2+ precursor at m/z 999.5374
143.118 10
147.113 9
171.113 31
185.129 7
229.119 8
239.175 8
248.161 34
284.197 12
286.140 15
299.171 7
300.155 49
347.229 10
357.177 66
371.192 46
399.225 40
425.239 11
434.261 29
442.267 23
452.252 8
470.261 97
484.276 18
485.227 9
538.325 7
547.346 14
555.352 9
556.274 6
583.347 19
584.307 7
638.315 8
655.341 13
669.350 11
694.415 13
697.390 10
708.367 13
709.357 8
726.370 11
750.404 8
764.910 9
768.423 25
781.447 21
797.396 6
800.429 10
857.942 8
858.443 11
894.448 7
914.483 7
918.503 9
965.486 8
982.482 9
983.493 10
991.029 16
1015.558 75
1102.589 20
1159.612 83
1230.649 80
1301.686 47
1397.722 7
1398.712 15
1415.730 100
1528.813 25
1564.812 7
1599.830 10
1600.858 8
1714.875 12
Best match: VAIDAINAAGSPHSFLSVTK
How sure: 99%
Close rivals: -
PTMs: none; Bond coverage: 18 of 19; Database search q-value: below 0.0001; Protein match: Phospho-2-dehydro-3-deoxyheptonate aldolase (aroG, A0A6L9JM44); Protein positions: 195-214; Species: Photorhabdus laumondii; Neutral mass: 1997.060 Da; Residues whose order the peaks leave open: V1-A2
Peak assignments:
ion	m/z
y(1)	147.113
y(2)	248.161
y(3)	347.229
y(4)	434.261
y(5)	547.346
y(6)	694.415
y(7)	781.447
y(8)	918.503
y(9)	1015.558
y(10)	1102.589
y(11)	1159.612
y(12)	1230.649
y(13)	1301.686
y(14)	1415.730
y(14)^2	708.367
y(15)	1528.813
y(15)^2	764.910
y(16)^2	800.429
y(17)	1714.875
y(17)^2	857.942
y(18)^2	914.483
b(2)	171.113
b(3)	284.197
b(4)	399.225
b(5)	470.261
b(6)	583.347
b(7)	697.390
b(8)	768.423
b(15)^2	726.370
b(16)	1564.812
y(14)-H2O	1397.722
y(14)-NH3	1398.712
b(5)-H2O	452.252
a(2)	143.118
a(5)	442.267
a(6)	555.352
parent-NH3^2	991.029
internal AI	185.129
internal ID	229.119
internal AIN	299.171
internal AID	300.155
internal AIDA	371.192
y(17)^2 isotope	858.443

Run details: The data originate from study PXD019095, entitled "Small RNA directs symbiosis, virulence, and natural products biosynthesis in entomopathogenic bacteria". Taxon: Photorhabdus laumondii. Enzymatic digestion was performed using trypsin. Instrument for these spectra: Q Exactive.